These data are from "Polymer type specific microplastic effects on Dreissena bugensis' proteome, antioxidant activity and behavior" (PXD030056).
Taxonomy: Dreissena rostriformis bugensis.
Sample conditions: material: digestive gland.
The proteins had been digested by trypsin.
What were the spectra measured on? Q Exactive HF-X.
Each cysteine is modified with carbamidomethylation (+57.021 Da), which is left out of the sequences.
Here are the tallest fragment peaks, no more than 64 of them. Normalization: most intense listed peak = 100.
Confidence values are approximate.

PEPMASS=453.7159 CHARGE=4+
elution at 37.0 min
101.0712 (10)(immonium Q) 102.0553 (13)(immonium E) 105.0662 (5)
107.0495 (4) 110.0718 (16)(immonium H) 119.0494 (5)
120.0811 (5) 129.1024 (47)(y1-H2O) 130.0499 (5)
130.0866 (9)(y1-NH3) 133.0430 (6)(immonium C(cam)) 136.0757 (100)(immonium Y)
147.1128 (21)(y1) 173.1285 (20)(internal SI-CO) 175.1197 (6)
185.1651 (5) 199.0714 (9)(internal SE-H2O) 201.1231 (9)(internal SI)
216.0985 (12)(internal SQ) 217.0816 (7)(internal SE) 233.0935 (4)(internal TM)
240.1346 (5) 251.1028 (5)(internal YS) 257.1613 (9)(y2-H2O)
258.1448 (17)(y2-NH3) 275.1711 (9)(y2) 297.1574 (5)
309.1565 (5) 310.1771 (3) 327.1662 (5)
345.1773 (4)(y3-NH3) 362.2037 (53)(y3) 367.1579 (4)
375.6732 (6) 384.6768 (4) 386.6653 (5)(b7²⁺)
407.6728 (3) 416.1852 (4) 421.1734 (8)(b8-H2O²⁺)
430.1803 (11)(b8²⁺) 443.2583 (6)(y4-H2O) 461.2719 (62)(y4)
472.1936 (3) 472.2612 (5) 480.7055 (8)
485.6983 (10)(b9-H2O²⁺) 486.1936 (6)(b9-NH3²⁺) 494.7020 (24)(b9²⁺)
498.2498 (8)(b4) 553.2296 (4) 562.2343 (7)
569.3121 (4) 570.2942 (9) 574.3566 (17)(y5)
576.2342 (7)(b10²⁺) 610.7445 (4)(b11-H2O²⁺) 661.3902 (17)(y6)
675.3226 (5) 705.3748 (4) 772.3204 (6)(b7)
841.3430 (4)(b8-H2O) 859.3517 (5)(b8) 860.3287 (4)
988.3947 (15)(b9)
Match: KTMHGGCSEYSIVSQK, confident, 99%
Chemical formula: C75H122N22O26S2
Mass error: +0.2 ppm
Intensity explained: 82%
Bond coverage: 10 of 15
Source protein: Uncharacterized protein (DPMN_032298, A0A9D4M2L6)
Protein positions: 129-144
Neutral mass: 1810.834 Da
Order taken from the database: K1-H4, G5-C7